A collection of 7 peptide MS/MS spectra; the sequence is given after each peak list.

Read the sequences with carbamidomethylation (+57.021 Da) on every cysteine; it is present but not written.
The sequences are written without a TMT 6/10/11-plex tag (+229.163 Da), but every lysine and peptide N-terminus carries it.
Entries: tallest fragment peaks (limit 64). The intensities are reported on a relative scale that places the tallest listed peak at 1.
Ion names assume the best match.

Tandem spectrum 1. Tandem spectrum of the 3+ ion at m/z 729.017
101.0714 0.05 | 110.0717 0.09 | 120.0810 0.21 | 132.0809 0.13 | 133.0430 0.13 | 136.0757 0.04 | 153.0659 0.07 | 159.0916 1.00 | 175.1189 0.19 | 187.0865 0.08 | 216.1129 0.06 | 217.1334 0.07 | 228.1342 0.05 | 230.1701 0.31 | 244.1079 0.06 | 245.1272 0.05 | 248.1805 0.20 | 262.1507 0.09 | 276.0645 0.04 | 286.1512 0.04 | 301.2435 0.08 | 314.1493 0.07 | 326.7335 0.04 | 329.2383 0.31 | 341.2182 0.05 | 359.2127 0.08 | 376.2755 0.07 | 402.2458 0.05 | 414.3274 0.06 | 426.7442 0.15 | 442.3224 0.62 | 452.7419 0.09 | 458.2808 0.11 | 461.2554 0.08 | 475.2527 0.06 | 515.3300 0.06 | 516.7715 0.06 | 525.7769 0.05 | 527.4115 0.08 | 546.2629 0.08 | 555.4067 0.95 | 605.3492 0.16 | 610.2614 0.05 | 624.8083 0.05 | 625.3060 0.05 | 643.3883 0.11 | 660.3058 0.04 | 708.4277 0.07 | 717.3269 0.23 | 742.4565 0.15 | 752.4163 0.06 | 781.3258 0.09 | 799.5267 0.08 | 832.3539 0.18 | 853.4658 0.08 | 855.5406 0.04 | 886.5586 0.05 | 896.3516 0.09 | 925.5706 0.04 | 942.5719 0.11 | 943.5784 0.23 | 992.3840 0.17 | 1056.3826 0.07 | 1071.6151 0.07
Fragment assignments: 120.08 immonium F | 133.04 immonium C(cam) | 159.09 immonium W | 175.12 y1 | 216.11 int GW-28 | 230.17 cleaved tag | 244.11 int GW | 245.13 y2-17 | 262.15 y2 | 276.06 int CD | 301.24 a1 | 329.24 b1 | 414.33 a2 | 442.32 b2 | 527.41 a3 | 546.26 y5-64 | 555.41 b3 | 610.26 y5 | 660.31 y6-64 | 717.33 y7-64 | 781.33 y7 | 799.53 b5 | 832.35 y8-64 | 886.56 b6 | 896.35 y8 | 925.57 b7-18 | 943.58 b7 | 992.38 y9-64 | 1056.38 y9
Putative peptide: VIIPFSGWCDGNSNM(+15.99)SR [confident]
Calculated mass: 2184.0295 Da

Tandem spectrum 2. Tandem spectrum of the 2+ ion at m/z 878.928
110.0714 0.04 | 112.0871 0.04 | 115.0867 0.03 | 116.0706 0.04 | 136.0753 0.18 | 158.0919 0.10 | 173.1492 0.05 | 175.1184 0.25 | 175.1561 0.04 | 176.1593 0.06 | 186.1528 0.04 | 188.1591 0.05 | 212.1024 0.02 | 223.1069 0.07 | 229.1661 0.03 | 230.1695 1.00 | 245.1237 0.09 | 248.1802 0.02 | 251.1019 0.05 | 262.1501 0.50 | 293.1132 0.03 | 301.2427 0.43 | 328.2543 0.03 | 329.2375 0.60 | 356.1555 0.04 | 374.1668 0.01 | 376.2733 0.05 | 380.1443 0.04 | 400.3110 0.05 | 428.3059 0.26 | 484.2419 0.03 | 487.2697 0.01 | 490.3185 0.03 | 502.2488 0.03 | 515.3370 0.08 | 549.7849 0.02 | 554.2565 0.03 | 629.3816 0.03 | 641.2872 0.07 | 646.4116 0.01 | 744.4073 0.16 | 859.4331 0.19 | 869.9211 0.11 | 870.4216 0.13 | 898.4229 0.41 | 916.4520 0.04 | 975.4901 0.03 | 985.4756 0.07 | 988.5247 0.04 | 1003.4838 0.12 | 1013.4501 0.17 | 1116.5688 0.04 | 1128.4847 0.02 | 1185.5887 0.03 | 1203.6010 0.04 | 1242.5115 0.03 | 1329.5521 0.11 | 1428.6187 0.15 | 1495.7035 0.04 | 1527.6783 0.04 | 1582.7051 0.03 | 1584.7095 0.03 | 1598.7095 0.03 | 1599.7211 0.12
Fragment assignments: 112.09 immonium R-17 | 136.08 immonium Y | 158.09 y1-17 | 175.12 y1 | 223.11 int SY-28 | 230.17 cleaved tag | 245.12 y2-17 | 251.10 int SY | 262.15 y2 | 293.11 int YE | 301.24 a1 | 329.24 b1 | 374.17 y3-17 | 380.14 int SYE | 400.31 a2 | 428.31 b2 | 515.34 b3 | 554.26 y4 | 629.38 b4 | 641.29 y5 | 744.41 b5 | 859.43 b6 | 869.92 p-18^2+ | 870.42 p-17^2+ | 898.42 y8 | 916.45 b7 | 975.49 a8 | 985.48 b8-18 | 1003.48 b8 | 1013.45 y9 | 1116.57 b9 | 1128.48 y10 | 1185.59 b10-18 | 1203.60 b10 | 1242.51 y11 | 1329.55 y12 | 1428.62 y13 | 1495.70 b12
Putative peptide: VVSNDDGSISYESR [confident]
Calculated mass: 1755.8478 Da

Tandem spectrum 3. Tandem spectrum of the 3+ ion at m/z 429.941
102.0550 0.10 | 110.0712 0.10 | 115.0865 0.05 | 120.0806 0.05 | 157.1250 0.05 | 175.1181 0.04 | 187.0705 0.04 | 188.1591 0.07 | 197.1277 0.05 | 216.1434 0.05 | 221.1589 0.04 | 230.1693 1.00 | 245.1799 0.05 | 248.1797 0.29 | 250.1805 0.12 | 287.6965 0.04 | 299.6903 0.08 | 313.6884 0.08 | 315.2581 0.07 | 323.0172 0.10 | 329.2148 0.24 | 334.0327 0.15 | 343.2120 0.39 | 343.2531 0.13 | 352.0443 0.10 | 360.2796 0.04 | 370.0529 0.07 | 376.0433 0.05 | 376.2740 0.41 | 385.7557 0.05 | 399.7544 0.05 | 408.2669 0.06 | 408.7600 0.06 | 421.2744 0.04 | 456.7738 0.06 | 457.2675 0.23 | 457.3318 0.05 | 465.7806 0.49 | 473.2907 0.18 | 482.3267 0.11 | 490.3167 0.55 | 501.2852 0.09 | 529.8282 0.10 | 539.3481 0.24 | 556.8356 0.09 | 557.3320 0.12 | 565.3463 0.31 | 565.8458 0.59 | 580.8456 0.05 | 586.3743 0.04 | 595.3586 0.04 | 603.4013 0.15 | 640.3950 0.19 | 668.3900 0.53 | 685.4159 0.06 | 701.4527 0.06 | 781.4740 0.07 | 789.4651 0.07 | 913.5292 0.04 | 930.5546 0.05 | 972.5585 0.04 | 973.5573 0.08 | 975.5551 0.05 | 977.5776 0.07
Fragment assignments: 102.06 immonium E | 230.17 cleaved tag | 250.18 b2^2+ | 315.26 a1 | 343.21 b4^2+ | 343.25 b1 | 376.27 y1 | 399.75 b5^2+ | 456.77 b6^2+ | 473.29 y6^2+ | 482.33 b2-17 | 490.32 y2 | 539.35 b3-17 | 586.37 y3-17 | 603.40 y3 | 668.39 b4-17 | 685.42 b4 | 781.47 b5-17 | 789.47 y5
Putative peptide: LRGEINK [confident]
Calculated mass: 1286.8076 Da

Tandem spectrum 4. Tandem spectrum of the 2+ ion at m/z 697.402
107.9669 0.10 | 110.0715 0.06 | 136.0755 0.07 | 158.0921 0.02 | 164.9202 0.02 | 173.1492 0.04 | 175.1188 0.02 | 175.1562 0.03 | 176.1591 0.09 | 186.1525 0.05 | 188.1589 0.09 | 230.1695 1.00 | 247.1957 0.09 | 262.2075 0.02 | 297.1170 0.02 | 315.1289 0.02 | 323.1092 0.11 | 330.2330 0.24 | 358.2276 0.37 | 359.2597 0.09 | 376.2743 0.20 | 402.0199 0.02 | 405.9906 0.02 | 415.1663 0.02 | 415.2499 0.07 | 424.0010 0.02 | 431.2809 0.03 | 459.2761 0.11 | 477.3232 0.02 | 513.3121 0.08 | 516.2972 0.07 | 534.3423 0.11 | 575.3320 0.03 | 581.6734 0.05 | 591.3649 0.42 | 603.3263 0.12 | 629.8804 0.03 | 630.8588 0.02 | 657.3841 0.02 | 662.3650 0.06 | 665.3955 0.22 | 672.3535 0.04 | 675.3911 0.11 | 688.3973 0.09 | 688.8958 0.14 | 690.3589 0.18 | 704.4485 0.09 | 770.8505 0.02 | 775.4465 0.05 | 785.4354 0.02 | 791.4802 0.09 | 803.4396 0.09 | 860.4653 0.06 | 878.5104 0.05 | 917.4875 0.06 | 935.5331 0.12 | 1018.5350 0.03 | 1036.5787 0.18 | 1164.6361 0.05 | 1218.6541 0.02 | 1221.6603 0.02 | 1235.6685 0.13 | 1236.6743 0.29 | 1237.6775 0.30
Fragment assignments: 230.17 cleaved tag | 330.23 a1 | 358.23 b1 | 376.27 y1 | 431.28 a2 | 459.28 b2 | 477.32 y2 | 516.30 b3 | 534.34 y3 | 575.33 a4 | 591.36 y4 | 603.33 b4 | 662.37 a5 | 672.35 b5-18 | 688.40 p-18^2+ | 688.90 p-17^2+ | 690.36 b5 | 704.45 y5 | 775.45 a6 | 785.44 b6-18 | 791.48 y6 | 803.44 b6 | 860.47 b7 | 878.51 y7 | 917.49 b8 | 935.53 y8 | 1018.54 b9 | 1036.58 y9
Putative peptide: QTGSSIGGTK [confident]
Calculated mass: 1392.7978 Da

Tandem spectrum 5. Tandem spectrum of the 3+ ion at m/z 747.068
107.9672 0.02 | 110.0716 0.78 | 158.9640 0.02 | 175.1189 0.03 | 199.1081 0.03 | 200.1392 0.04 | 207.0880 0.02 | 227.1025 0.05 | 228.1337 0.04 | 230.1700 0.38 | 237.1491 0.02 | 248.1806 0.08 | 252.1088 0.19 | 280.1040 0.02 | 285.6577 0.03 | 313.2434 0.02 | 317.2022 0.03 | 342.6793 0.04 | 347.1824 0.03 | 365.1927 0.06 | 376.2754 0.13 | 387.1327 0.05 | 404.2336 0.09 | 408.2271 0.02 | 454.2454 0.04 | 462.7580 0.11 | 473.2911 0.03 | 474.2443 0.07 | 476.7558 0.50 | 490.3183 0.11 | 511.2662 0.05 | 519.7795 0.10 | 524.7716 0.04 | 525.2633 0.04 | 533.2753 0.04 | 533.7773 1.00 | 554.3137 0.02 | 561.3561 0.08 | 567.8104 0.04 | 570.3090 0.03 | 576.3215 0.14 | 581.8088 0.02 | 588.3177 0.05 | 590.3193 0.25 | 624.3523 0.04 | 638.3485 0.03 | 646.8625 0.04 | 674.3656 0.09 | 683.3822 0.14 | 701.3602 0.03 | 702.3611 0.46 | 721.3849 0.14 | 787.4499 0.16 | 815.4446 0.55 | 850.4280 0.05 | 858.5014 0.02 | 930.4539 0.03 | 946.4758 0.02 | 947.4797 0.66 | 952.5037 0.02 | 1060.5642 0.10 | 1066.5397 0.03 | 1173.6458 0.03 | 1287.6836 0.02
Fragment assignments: 110.07 immonium H | 199.11 int PE-28 | 200.14 int NI-28 | 227.10 int PE | 228.13 int NI | 230.17 cleaved tag | 237.15 y2-17^2+ | 252.11 int HN | 317.20 b1 | 365.19 int NIH | 376.28 y1 | 387.13 int PEC | 404.23 b2 | 473.29 a3 | 474.24 y6^2+ | 476.76 b7^2+ | 490.32 y2 | 524.77 b8-18^2+ | 525.26 b8-17^2+ | 533.78 b8^2+ | 561.36 y3 | 570.31 b4-18 | 581.81 b9-17^2+ | 588.32 b4 | 590.32 b9^2+ | 638.35 b10-17^2+ | 646.86 b10^2+ | 674.37 a5 | 702.36 b5 | 721.38 y4 | 787.45 a6 | 815.44 b6 | 850.43 y5 | 930.45 y6-17 | 947.48 y6 | 952.50 b7 | 1060.56 y7 | 1066.54 b8 | 1173.65 y8 | 1287.68 y9
Putative peptide: SSPSNIHNILPECANK [confident]
Calculated mass: 2238.1832 Da

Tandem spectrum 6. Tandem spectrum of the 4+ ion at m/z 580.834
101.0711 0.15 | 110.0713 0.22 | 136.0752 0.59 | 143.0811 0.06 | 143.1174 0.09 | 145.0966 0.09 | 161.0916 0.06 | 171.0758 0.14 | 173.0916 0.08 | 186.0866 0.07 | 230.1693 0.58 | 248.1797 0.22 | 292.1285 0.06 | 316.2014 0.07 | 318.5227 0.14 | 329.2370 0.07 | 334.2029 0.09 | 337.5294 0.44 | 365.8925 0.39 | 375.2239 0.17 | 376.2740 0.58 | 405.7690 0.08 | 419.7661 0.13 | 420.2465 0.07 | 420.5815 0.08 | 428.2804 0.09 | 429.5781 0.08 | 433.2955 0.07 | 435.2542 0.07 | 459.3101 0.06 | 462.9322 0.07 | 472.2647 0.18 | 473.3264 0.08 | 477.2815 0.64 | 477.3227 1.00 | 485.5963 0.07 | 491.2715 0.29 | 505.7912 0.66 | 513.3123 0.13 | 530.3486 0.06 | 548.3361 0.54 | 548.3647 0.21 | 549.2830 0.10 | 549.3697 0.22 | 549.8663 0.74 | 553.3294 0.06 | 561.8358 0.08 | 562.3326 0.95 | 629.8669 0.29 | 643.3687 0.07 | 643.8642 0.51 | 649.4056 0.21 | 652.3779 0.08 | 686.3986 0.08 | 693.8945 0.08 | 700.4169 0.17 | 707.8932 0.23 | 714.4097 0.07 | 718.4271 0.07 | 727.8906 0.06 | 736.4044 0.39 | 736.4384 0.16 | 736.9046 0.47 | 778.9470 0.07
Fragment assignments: 101.07 immonium Q | 110.07 immonium H | 136.08 immonium Y | 145.10 int TA-28 | 173.09 int TA | 186.09 int QG | 230.17 cleaved tag | 292.13 int YQ | 316.20 y4-18^2+ | 318.52 b5^3+ | 337.53 b6^3+ | 375.22 b7^3+ | 376.27 y1 | 419.77 b4^2+ | 429.58 b8^3+ | 459.31 y2-18 | 472.26 b9^3+ | 477.28 b5^2+ | 477.32 y2 | 491.27 b10^3+ | 505.79 b6^2+ | 530.35 y3-18 | 553.33 b7-18^2+ | 562.33 b7^2+ | 643.86 b8^2+ | 649.41 y4 | 707.89 b9^2+ | 718.43 y5-18 | 727.89 b10-17^2+ | 736.40 b10^2+ | 736.44 y5 | 736.90 b10^2+ iso1
Putative peptide: GKGHDGLYQGLSTATK [confident]
Calculated mass: 2319.3155 Da

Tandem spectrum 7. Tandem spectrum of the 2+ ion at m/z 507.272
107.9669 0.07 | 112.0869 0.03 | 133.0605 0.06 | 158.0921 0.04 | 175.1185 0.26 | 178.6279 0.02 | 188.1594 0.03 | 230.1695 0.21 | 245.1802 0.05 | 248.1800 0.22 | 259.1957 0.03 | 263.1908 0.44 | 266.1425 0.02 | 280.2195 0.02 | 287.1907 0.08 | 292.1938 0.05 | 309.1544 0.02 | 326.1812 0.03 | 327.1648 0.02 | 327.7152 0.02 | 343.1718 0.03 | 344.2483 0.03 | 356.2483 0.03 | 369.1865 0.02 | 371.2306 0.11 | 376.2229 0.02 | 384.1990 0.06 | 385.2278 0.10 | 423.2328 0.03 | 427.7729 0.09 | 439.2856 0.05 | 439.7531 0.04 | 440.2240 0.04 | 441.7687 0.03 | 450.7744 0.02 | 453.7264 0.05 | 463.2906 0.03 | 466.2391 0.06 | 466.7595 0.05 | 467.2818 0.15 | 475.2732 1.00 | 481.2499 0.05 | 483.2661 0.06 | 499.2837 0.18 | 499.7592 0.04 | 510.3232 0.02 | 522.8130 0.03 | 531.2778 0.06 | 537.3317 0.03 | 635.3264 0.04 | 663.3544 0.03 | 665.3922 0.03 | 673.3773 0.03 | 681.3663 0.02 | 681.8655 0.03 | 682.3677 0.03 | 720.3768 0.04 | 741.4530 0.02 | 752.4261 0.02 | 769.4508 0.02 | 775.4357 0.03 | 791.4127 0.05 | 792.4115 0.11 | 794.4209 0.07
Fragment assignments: 112.09 immonium R-17 | 158.09 y1-17 | 175.12 y1 | 230.17 cleaved tag | 259.20 a1 | 287.19 b1 | 356.25 a2 | 369.19 y3-17 | 466.24 y4-17 | 467.28 b3-64 | 475.27 p-64^2+ | 483.27 y4 | 531.28 b3 | 663.35 y6-64
Putative peptide: GPM(+15.99)PPNR [probable]
Calculated mass: 1012.5327 Da

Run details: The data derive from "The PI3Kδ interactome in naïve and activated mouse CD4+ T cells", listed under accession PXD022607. The specimen is from Mus musculus. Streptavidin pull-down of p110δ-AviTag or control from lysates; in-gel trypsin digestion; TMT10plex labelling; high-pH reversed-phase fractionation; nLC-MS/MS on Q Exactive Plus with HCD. Recorded for this sample: material: CD4+ T cell blasts; extract: streptavidin affinity purification; mixed: p110δ-AviTag vs control pull-down, unstimulated vs TCR-stimulated. enzyme=trypsin. The spectra come from Q Exactive Plus, and fragmentation was by HCD.